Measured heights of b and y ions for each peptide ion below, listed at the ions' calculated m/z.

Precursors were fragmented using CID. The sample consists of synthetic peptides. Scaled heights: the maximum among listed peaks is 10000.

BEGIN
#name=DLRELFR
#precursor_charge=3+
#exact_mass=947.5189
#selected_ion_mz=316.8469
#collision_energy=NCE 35
m=161.5973 h=200 "y2 2+"
m=175.1190 h=800 "y1"
m=193.1133 h=200 "b3 2+"
m=218.1394 h=400 "y3 2+"
m=229.1183 h=1700 "b2"
m=257.6346 h=700 "b4 2+"
m=282.6606 h=800 "y4 2+"
m=322.1874 h=4900 "y2"
m=360.7112 h=10000 "y5 2+"
m=385.2194 h=300 "b3"
m=417.2532 h=800 "y6 2+"
m=435.2714 h=600 "y3"
m=514.2620 h=700 "b4"
m=564.3140 h=100 "y4"
END

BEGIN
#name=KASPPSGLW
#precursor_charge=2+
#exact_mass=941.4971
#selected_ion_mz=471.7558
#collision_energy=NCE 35
m=192.6157 h=200 "b4 2+"
m=200.1394 h=900 "b2"
m=205.0972 h=4099 "y1"
m=241.1421 h=200 "b5 2+"
m=284.6581 h=500 "b6 2+"
m=287.1714 h=4500 "b3"
m=313.1689 h=500 "b7 2+"
m=318.1812 h=400 "y2"
m=369.7109 h=600 "b8 2+"
m=375.2027 h=1801 "y3"
m=384.2242 h=900 "b4"
m=462.2347 h=5200 "y4"
m=481.2769 h=300 "b5"
m=559.2875 h=600 "y5"
m=568.3090 h=400 "b6"
m=625.3304 h=1300 "b7"
m=656.3402 h=5098 "y6"
m=738.4145 h=10000 "b8"
m=743.3723 h=1100 "y7"
m=814.4094 h=200 "y8"
END

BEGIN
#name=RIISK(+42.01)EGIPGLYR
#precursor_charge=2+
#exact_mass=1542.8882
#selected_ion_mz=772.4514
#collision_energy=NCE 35
m=270.1924 h=300 "b2"
m=338.1823 h=500 "y2"
m=383.2765 h=500 "b3"
m=385.2320 h=100 "b6 2+"
m=413.7427 h=1200 "b7 2+"
m=451.2664 h=100 "y3"
m=452.7480 h=300 "y8 2+"
m=470.3085 h=500 "b4"
m=508.2878 h=500 "y4"
m=547.3218 h=100 "b10 2+"
m=581.3168 h=200 "y10 2+"
m=603.8639 h=200 "b11 2+"
m=605.3406 h=4900 "y5"
m=637.8588 h=100 "y11 2+"
m=640.4141 h=1700 "b5"
m=685.3956 h=200 "b12 2+"
m=694.4008 h=300 "y12 2+"
m=718.4246 h=1000 "y6"
m=775.4461 h=700 "y7"
m=826.4781 h=1300 "b7"
m=904.4887 h=1100 "y8"
m=939.5622 h=10000 "b8"
m=1036.6150 h=300 "b9"
m=1074.5942 h=800 "y9"
m=1093.6365 h=1100 "b10"
m=1161.6262 h=1801 "y10"
m=1206.7205 h=1899 "b11"
m=1274.7103 h=1899 "y11"
m=1369.7838 h=3101 "b12"
m=1387.7944 h=2600 "y12"
END

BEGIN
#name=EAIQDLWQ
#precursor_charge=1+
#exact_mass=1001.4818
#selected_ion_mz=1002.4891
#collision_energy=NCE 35
m=314.1711 h=300 "b3"
m=333.1557 h=400 "y2"
m=442.2296 h=200 "b4"
m=557.2566 h=1000 "b5"
m=561.2667 h=400 "y4"
m=670.3406 h=4199 "b6"
m=689.3253 h=1400 "y5"
m=802.4094 h=1000 "y6"
m=856.4199 h=10000 "b7"
END

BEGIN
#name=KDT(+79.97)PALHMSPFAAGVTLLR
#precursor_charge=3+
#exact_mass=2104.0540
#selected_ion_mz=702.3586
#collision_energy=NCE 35
m=244.1292 h=1300 "b2"
m=251.6710 h=100 "y4 2+"
m=261.6016 h=1600 "b4 2+"
m=288.2030 h=800 "y2"
m=297.1202 h=200 "b5 2+"
m=301.2052 h=100 "y5 2+"
m=353.6622 h=300 "b6 2+"
m=365.2345 h=300 "y7 2+"
m=401.2871 h=1200 "y3"
m=422.1917 h=3899 "b7 2+"
m=425.1432 h=3000 "b3"
m=474.2873 h=400 "y9 2+"
m=487.7119 h=2400 "b8 2+"
m=502.3347 h=2900 "y4"
m=522.1960 h=1899 "b4"
m=522.8137 h=6602 "y10 2+"
m=531.2279 h=7002 "b9 2+"
m=566.3297 h=1500 "y11 2+"
m=579.7543 h=1700 "b10 2+"
m=593.2331 h=1300 "b5"
m=601.4032 h=3701 "y5"
m=631.8499 h=1200 "y12 2+"
m=653.2885 h=6602 "b11 2+"
m=658.4246 h=8701 "y6"
m=688.8071 h=2600 "b12 2+"
m=706.3171 h=700 "b6"
m=724.3256 h=4099 "b13 2+"
m=729.4617 h=5400 "y7"
m=752.8364 h=1899 "b14 2+"
m=756.9214 h=1000 "y14 2+"
m=792.4399 h=800 "y15 2+"
m=800.4988 h=4700 "y8"
m=802.3705 h=2100 "b15 2+"
m=840.9664 h=10000 "y16 2+"
m=843.3760 h=1899 "b7"
m=852.8944 h=1000 "b16 2+"
m=909.4364 h=1300 "b17 2+"
m=931.4733 h=1700 "y17 2+"
m=947.5673 h=1801 "y9"
m=965.9785 h=600 "b18 2+"
m=974.4165 h=900 "b8"
m=988.9868 h=900 "y18 2+"
m=1044.6200 h=6802 "y10"
m=1061.4486 h=3000 "b9"
m=1131.6521 h=3101 "y11"
m=1158.5013 h=400 "b10"
m=1262.6925 h=700 "y12"
m=1305.5697 h=200 "b11"
END

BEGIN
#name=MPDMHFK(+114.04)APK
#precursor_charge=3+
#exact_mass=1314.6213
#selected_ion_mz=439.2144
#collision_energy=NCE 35
m=229.1005 h=200 "b2"
m=306.6171 h=200 "b5 2+"
m=315.2027 h=100 "y3"
m=344.1275 h=300 "b3"
m=352.7081 h=200 "y5 2+"
m=380.1513 h=100 "b6 2+"
m=421.2376 h=800 "y6 2+"
m=486.7578 h=1100 "y7 2+"
m=501.2202 h=100 "b7 2+"
m=536.7388 h=200 "b8 2+"
m=544.2713 h=1000 "y8 2+"
m=557.3406 h=800 "y4"
m=585.2651 h=100 "b9 2+"
m=592.7977 h=10000 "y9 2+"
m=612.2269 h=100 "b5"
m=704.4090 h=100 "y5"
END

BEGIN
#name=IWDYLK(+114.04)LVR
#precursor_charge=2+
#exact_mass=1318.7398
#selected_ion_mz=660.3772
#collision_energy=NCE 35
m=274.1874 h=1500 "y2"
m=300.1707 h=2500 "b2"
m=371.7503 h=200 "y5 2+"
m=387.2714 h=2700 "y3"
m=415.1976 h=1899 "b3"
m=453.2820 h=400 "y6 2+"
m=467.2451 h=200 "b6 2+"
m=510.7955 h=500 "y7 2+"
m=523.7871 h=100 "b7 2+"
m=573.3213 h=1000 "b8 2+"
m=578.2609 h=1700 "b4"
m=603.8351 h=5698 "y8 2+"
m=629.4093 h=5298 "y4"
m=691.3450 h=700 "b5"
m=742.4934 h=2200 "y5"
m=905.5567 h=3701 "y6"
m=933.4828 h=1100 "b6"
m=1020.5837 h=10000 "y7"
m=1046.5669 h=1801 "b7"
m=1145.6354 h=2800 "b8"
m=1206.6630 h=500 "y8"
END